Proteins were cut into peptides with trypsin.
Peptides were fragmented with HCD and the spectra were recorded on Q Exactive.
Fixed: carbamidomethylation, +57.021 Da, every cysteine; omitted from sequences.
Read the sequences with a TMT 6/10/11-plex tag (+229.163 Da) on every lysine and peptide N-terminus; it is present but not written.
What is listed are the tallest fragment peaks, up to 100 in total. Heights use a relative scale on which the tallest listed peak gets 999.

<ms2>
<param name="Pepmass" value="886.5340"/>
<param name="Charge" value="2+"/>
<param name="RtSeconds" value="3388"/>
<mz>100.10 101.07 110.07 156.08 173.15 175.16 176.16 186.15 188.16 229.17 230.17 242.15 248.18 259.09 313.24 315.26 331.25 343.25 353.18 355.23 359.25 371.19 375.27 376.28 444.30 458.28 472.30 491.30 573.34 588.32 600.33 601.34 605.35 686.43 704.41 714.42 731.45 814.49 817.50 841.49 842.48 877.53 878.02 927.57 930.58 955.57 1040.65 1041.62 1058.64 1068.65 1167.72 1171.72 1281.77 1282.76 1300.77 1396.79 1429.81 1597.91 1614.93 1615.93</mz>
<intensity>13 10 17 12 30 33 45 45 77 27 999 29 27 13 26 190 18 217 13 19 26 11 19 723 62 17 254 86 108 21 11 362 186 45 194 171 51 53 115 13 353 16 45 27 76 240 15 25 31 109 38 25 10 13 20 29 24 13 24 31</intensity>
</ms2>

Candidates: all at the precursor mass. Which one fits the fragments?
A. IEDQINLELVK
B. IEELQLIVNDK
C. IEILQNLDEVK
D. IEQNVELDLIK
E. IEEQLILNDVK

IEELQLIVNDK (B).

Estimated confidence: 0.99
Explained peaks: imm. Q = 101.07, tag ion = 230.17, internal LQ = 242.15, internal EE = 259.09, a1 = 315.26, b1 = 343.25, internal ELQ-H2O = 353.18, internal LQL = 355.23, y1-NH3 = 359.25, internal ELQ = 371.19, y1 = 376.28, a2 = 444.30, b2 = 472.30, y2 = 491.30, a3 = 573.34, y3-NH3 = 588.32, b3 = 601.34, y3 = 605.35, a4 = 686.43, y4 = 704.41, b4 = 714.42, a5 = 814.49, y5 = 817.50, b5 = 842.48, precursor-H2O(2+) = 877.53, precursor-NH3(2+) = 878.02, a6 = 927.57, y6 = 930.58, b6 = 955.57, y7-NH3 = 1041.62, y7 = 1058.64, b7 = 1068.65, b8 = 1167.72, y8 = 1171.72, b9 = 1281.77, y9-H2O = 1282.76, y9 = 1300.77, b10 = 1396.79, y10 = 1429.81